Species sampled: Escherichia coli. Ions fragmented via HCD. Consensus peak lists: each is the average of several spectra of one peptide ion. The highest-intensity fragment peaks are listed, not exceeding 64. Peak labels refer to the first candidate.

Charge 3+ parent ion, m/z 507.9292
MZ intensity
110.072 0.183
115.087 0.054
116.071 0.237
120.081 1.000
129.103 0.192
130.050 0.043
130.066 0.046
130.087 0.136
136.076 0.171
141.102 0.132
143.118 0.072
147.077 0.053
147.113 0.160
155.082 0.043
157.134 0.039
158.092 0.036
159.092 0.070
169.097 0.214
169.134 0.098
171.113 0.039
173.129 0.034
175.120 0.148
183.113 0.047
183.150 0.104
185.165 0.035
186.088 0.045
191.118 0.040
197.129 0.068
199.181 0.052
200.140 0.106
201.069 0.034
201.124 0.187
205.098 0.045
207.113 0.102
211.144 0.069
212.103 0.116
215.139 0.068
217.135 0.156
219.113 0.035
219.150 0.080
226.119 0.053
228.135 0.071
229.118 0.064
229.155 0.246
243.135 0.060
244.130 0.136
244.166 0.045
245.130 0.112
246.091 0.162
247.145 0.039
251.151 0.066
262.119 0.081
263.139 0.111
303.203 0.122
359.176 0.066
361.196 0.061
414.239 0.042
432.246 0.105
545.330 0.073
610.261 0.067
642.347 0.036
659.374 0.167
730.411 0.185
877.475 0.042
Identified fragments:
- 147.11: y1 +K
- 303.20: y3 +GV
- 432.25: y4 +E
- 545.33: y5 +I
- 659.37: y6 +N
- 730.41: y7 +A
- 877.48: y8 +F
- 246.09: b2 +MN
- 359.18: b3 +I
- 129.10: y1-H2O
- 130.09: y1-NH3
- 229.16: y2-NH3
- 414.24: y4-H2O
- 642.35: y6-NH3
- 120.08: Imm-F
Likeliest peptide: MNIAGASFANIEGVK
Conf.: firm, 99%
Mods: none | Theoretical neutral mass: 1520.7657 Da | Matched intensity: 40% | Protein: Selenide, water dikinase (selD, P16456) | Species: Escherichia coli | Order not shown by the fragments: M1-N2, A4-S7, G13-V14